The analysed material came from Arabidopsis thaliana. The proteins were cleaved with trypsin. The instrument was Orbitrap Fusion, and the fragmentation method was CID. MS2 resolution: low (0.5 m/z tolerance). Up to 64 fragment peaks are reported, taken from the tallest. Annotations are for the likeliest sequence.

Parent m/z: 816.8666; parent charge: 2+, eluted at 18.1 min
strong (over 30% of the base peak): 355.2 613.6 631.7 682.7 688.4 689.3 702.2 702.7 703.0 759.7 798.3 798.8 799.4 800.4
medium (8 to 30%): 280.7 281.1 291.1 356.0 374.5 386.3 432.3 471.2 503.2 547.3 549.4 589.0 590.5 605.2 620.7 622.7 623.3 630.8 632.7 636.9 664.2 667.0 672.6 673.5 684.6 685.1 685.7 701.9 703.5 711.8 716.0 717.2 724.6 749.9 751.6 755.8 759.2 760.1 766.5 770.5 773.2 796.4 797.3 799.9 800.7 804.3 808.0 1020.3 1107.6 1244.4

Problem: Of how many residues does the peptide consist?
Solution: It contains 17 residues.

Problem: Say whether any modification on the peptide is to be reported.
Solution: No, none.

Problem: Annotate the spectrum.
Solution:
  759.7 y16(2+)
  1107.6 y12
  503.2 y5
  1020.3 y11
  808.0 precursor-H2O(2+)
  672.6 y14(2+)
  716.0 y15(2+)
  590.5 y6

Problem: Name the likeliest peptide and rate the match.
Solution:
1) DSSVHSQAGSSSGPSSR: 0.99